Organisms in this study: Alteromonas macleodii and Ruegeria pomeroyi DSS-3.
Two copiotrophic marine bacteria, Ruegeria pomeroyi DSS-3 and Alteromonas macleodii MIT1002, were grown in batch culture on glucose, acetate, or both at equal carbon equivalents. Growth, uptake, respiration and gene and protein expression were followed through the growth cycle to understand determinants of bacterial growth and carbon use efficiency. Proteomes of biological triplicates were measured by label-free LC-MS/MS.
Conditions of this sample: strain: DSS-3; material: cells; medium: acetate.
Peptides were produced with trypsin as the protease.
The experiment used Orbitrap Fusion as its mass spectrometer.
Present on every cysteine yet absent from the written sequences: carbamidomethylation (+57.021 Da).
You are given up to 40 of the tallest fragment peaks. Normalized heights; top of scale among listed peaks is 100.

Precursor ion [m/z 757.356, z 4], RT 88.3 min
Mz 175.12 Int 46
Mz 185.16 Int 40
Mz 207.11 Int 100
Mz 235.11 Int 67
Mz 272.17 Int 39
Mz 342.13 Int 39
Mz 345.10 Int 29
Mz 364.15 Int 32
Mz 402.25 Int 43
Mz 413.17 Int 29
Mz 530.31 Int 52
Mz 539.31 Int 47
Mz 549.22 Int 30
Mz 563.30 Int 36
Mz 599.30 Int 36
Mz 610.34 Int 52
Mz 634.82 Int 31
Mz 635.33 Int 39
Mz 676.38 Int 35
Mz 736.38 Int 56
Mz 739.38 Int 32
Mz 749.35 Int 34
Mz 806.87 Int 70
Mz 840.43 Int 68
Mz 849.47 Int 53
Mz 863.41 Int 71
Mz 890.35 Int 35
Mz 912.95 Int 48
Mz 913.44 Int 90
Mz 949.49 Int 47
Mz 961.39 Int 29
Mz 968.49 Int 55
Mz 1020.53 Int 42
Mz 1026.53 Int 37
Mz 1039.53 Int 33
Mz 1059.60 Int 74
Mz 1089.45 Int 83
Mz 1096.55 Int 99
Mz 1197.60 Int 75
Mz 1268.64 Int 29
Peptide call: YAEANPDEAAGIVLDNDATGAQTEAHQVR 99%
Mods: none
Monoisotopic mass: 3025.4013 Da
Bond coverage: 20 of 28
Source protein: Thiamine pyrimidine synthase (SPO1788, Q5LSI0)
Species: Ruegeria pomeroyi
Precursor neutral mass: 3025.395 Da
Stretches of unproven order: Y1-A2, A4-E8, A10-G11, N16-D17, Q27-V28
Peak identities: y1+ (175.12); y3+ (402.25); y4+ (539.31); y5+ (610.34); y6+ (739.38); y7+ (840.43); y8+ (968.49); y9+ (1039.53); y10+ (1096.55); y11+ (1197.60); y11++ (599.30); y12+ (1268.64); y12++ (634.82); y14++ (749.35); y15++ (806.87); y16++ (863.41); y17++ (912.95); b2+ (235.11); b3+ (364.15); b8+ (890.35); b9+ (961.39); b11+ (1089.45); a2+ (207.11); int PDE (342.13); int DND (345.10); int PDEA (413.17); y17++ isotope (913.44)